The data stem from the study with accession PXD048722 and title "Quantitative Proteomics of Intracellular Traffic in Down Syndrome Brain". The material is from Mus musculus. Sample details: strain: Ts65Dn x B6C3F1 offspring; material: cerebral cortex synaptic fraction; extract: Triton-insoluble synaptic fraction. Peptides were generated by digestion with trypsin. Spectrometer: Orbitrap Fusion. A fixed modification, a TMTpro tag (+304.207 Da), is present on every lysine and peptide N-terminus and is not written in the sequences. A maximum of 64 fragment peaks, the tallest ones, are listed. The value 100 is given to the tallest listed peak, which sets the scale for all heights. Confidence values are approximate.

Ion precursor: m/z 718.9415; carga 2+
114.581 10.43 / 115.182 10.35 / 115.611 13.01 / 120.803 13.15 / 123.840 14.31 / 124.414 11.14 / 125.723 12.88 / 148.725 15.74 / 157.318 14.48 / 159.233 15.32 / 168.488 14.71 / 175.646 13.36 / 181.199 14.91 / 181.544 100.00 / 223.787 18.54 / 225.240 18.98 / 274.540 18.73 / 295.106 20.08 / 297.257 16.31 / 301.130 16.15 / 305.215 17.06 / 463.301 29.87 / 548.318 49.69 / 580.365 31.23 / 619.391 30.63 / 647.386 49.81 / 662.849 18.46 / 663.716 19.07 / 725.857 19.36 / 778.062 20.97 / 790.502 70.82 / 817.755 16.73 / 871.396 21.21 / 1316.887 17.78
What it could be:
1. WGVPIEK (75%)
Peaks accounted for:
ion	m/z
y2	580.365
y4	790.502
b2	548.318
b3	647.386
a1	463.301
a3	619.391
intact tag	305.215